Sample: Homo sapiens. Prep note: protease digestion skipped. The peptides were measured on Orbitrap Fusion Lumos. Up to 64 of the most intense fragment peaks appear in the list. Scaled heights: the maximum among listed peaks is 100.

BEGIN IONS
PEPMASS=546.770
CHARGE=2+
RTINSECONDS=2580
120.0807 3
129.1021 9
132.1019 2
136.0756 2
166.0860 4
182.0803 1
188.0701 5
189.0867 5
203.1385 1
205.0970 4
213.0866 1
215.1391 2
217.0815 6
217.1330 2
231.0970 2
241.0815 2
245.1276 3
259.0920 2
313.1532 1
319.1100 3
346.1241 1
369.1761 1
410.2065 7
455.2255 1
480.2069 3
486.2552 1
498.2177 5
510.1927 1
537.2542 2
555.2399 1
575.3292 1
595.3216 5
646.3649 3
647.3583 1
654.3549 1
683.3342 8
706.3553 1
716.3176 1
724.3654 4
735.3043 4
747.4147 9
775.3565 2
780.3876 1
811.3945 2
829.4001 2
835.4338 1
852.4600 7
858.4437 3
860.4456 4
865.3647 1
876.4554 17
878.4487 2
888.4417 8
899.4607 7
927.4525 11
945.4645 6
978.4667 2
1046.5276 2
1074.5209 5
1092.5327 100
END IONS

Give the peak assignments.
- immonium F, 120.0807
- y1, 166.0860
- a2, 213.0866
- b2, 241.0815
- y2, 313.1532
- b3, 369.1761
- y3, 410.2065
- b8-18^2, 455.2255
- b4-18, 480.2069
- b4, 498.2177
- b5, 555.2399
- y5, 595.3216
- b6, 683.3342
- y6-18, 706.3553
- y6, 724.3654
- b7, 780.3876
- y7-17, 835.4338
- y7, 852.4600
- a8, 899.4607
- b8, 927.4525
- precursor, 1092.5327

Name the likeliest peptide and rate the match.
[Gln->pyro-Glu]-QEKEGKPFF [firm]

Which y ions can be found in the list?
y1, y2, y3, y5, y6 and y7.

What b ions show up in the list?
b2, b3, b4, b5, b6, b7 and b8.